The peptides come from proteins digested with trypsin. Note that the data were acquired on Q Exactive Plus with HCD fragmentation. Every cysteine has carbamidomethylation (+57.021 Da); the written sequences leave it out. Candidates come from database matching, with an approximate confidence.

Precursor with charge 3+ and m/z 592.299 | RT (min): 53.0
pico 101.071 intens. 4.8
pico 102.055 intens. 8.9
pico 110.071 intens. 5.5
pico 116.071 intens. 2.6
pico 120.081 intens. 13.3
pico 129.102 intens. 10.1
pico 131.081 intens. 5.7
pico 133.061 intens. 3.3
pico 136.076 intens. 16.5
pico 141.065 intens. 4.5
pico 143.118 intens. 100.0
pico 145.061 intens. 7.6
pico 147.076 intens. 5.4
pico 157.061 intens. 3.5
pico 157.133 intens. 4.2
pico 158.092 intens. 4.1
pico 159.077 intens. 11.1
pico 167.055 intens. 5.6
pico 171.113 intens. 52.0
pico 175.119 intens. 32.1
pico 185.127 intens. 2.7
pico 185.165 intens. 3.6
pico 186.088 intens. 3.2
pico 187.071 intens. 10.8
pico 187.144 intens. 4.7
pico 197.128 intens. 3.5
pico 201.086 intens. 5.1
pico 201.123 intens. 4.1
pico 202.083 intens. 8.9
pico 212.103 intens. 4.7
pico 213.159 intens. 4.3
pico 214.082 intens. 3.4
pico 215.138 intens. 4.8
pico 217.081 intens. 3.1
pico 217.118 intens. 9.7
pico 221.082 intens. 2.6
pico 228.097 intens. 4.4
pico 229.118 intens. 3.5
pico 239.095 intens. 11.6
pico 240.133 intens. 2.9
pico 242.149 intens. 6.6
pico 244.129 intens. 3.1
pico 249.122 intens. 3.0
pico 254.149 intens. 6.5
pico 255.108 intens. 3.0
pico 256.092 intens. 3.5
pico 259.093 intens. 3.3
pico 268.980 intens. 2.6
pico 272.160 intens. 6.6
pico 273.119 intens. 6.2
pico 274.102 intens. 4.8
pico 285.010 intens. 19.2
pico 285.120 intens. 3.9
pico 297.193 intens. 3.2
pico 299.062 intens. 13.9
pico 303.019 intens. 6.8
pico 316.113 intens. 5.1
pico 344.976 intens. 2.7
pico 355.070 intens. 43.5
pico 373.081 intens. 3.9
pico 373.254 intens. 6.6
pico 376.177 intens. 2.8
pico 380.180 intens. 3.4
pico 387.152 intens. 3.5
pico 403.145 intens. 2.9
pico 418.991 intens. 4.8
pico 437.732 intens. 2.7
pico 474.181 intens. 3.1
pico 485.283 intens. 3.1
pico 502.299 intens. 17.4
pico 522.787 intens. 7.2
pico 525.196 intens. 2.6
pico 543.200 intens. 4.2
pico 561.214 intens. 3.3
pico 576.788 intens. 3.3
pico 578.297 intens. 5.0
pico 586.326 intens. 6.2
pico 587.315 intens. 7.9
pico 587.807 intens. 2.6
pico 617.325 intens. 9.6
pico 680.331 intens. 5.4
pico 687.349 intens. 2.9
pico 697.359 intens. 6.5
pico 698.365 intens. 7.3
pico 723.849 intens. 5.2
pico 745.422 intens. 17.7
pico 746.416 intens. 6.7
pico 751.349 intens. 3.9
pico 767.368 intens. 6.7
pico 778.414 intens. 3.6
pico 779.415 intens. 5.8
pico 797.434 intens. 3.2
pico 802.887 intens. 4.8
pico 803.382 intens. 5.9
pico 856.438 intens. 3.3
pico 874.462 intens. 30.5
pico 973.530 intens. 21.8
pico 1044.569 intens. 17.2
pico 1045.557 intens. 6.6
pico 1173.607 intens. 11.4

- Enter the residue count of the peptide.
  Its length is 17 residues.

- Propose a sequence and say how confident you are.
  - AVASSGEEAVEKDEVVR 0.99

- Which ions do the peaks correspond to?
  175.119 y1, 373.254 y3, 502.299 y4, 617.325 y5, 745.422 y6, 874.462 y7, 437.732 y7 2+, 973.530 y8, 1044.569 y9, 522.787 y9 2+, 1173.607 y10, 587.315 y10 2+, 680.331 y12 2+, 723.849 y13 2+, 767.368 y14 2+, 802.887 y15 2+, 171.113 b2, 242.149 b3, 751.349 b15 2+, 158.092 y1-NH3, 856.438 y7-H2O, 578.297 y10-H2O 2+, 143.118 a2, 131.081 int. AS-CO, 141.065 int. AS-H2O, 145.061 int. SG, 159.077 int. AS, 187.071 int. GE, 201.086 int. EA, 201.123 int. VE-CO, 229.118 int. VE, 244.129 int. KD, 256.092 int. SGE-H2O, 259.093 int. EE, 274.102 int. SGE, 316.113 int. GEE, 387.152 int. GEEA, 403.145 int. SGEE, 102.055 immonium E, 803.382 y15 2+ isotope

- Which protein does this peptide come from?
  Annexin D4 (ANN4, Q9ZVJ6), residues 181 to 197; number of other genes with the same peptide: 2.